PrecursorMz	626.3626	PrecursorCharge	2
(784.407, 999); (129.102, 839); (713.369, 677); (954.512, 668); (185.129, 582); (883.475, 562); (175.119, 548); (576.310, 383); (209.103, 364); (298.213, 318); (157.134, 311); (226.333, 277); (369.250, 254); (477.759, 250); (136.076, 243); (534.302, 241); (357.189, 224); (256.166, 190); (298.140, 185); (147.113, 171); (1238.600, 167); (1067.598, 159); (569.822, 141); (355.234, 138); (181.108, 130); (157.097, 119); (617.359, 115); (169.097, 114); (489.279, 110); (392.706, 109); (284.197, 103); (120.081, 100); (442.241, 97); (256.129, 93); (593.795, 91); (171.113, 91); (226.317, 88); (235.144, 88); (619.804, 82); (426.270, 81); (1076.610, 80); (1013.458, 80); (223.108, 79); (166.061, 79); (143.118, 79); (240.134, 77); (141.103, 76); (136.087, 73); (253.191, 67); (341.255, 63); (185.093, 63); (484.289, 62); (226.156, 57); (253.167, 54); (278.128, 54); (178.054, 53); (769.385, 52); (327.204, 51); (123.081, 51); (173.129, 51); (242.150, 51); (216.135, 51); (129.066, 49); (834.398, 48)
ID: LAIAVAHSSQVR - near certain
Modifications: none
Formula: C54H94N18O16
Precursor error: +0.9 ppm
Matched intensity: 66%
Bonds covered: 9 of 11
Taxon: Rattus norvegicus
Measured neutral mass: 1250.711 Da
Order not fixed by the main ion series: S9-V11
Marked peaks:
mz,ion
143.12,internal AV-CO
157.13,a2
171.11,internal AV
175.12,y1
181.11,internal AH-CO
185.13,b2
209.10,internal AH
242.15,internal AVA
256.17,internal AIA
284.20,internal IAV
298.21,b3
341.26,a4
355.23,internal AIAV
357.19,y6++
369.25,b4
392.71,y7++
442.24,y8++
477.76,y9++
489.28,y4
534.30,y10++
569.82,y11++
576.31,y5
617.36,p-H2O++
713.37,y6
784.41,y7
883.48,y8
954.51,y9
1067.60,y10

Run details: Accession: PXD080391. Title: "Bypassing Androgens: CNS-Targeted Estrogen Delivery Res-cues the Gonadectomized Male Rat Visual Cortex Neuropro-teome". Source species: Rattus norvegicus. Visual cortex homogenized in 8 M urea, reduced, alkylated, trypsin digested, C18 cleanup; nanoLC on PepMap Neo C18 with Orbitrap Exploris 480, positive mode, DDA (90 min gradient) and DIA (60 min, variable 8 m/z windows). Experimental condition: strain: Brown Norway; material: visual cortex. Protein cleavage by trypsin. The instrument in this experiment was Orbitrap Exploris 480.